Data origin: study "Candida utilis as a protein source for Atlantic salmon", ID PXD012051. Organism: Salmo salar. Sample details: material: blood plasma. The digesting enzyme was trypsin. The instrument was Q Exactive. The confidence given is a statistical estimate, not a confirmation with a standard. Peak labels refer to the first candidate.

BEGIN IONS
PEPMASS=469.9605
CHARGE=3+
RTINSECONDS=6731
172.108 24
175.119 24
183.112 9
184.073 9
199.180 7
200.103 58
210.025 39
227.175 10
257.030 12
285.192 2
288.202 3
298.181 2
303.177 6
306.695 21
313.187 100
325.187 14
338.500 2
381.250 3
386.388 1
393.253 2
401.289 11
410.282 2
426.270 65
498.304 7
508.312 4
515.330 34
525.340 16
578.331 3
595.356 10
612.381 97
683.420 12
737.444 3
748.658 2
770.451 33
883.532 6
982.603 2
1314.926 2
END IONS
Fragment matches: 175.12 y1 | 288.20 y2 | 401.29 y3 | 515.33 y4 | 612.38 y5 | 306.70 y5++ | 683.42 y6 | 770.45 y7 | 883.53 y8 | 982.60 y9 | 200.10 b3 | 313.19 b4 | 426.27 b5 | 525.34 b6 | 498.30 y4-NH3 | 595.36 y5-NH3 | 298.18 y5-NH3++ | 172.11 a3 | 285.19 a4 | 199.18 internal-LL-CO | 227.18 internal-LL | 325.19 internal-PNL
Peptide: GAALLVLSAPNLLR
P(correct): 99%
Could also be: -
Molecular formula: C64H114N18O17
Intensity explained: 85%
Cleavages seen: 11 of 13
Precursor neutral mass: 1406.860 Da
Termini: one end was not made by the enzyme
Residues the ladder does not order: G1-A3